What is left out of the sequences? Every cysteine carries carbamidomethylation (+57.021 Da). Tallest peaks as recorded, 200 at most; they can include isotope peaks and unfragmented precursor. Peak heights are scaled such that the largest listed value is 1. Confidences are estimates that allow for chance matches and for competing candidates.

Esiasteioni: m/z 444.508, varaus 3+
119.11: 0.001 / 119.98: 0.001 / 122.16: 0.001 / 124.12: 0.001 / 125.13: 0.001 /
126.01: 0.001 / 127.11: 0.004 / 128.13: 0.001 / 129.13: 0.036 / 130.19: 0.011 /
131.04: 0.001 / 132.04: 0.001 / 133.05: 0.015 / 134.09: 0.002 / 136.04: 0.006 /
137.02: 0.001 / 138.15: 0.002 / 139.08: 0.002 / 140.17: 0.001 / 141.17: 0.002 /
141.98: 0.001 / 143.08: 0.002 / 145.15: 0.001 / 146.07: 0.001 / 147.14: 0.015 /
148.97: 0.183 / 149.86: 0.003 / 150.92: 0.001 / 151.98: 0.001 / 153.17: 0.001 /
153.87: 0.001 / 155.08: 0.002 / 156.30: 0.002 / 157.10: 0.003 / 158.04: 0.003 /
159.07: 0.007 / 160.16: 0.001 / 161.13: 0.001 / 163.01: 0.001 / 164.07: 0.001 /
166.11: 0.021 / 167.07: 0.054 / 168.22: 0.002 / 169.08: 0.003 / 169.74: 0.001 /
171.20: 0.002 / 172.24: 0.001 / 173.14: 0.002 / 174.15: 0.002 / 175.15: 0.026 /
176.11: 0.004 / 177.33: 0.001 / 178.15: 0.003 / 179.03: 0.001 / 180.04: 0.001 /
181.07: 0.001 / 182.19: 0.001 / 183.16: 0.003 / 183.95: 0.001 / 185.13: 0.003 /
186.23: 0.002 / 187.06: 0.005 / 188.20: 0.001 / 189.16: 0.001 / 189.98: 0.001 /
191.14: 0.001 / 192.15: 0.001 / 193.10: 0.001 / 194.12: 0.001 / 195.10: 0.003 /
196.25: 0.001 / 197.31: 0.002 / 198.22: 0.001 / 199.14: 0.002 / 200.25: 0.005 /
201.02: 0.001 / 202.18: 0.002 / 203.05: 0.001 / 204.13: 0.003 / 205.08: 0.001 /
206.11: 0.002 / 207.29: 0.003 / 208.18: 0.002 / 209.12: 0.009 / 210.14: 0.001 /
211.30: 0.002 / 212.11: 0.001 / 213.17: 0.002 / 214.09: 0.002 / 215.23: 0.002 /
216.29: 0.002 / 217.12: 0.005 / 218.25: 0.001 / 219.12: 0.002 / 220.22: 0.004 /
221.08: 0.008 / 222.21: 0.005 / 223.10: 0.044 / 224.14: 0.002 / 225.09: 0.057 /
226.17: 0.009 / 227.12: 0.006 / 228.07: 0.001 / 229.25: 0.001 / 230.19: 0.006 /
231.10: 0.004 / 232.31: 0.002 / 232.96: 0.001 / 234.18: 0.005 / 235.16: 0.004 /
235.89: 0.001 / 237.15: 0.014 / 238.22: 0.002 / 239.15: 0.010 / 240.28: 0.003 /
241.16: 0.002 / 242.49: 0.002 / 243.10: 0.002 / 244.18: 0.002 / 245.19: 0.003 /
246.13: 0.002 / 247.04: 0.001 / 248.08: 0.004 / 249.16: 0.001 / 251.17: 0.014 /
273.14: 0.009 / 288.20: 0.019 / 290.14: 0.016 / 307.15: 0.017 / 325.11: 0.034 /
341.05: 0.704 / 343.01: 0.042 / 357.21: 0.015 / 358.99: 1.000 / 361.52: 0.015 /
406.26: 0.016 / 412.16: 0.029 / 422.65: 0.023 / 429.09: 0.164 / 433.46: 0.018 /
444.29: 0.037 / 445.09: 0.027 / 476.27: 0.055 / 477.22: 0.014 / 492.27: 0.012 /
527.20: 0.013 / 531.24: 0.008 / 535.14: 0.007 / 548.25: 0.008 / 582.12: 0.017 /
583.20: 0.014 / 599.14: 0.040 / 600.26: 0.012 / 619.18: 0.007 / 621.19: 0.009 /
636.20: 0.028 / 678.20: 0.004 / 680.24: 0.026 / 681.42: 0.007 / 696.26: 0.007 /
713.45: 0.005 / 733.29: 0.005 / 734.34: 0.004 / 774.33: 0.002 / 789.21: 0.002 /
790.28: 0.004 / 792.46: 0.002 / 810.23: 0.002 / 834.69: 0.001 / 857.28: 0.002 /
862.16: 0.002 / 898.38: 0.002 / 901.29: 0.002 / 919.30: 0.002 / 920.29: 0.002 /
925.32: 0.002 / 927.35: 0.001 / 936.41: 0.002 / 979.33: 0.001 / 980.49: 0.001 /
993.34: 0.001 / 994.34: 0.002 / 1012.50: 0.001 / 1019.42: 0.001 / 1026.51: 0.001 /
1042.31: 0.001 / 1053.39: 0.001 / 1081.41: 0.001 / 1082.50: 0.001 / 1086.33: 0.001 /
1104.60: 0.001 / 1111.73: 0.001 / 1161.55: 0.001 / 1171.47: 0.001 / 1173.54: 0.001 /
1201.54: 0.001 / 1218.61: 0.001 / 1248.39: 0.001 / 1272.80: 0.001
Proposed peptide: CDHEGPCSVDR
How sure: 0.98
PTMs: only the fixed ones
Formula: C50H78N18O21S2
Theoretical neutral mass: 1330.5030 Da
Intensity explained: 41%
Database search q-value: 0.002
Species: Homo sapiens
Observed mass: 1330.502 Da
Order not fixed by the main ion series: C1-G5, S8-D10
Peaks accounted for: 175.15 is y1, 358.99 is y6-NH3++, 429.09 is b7++, 476.27 is y4, 477.22 is y4 isotope, 599.14 is b5, 600.26 is b5 isotope, 636.20 is y5

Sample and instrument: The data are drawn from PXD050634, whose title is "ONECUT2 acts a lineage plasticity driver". This one is from Homo sapiens. Experimental condition: treatment: Myc-Trap pull-down (bait ONECUT2-myc); extract: Myc-Trap immunoprecipitate, in-gel tryptic digest. Digestion: trypsin. Recorded on Orbitrap Fusion Lumos. Fragment tolerance: 0.5 m/z.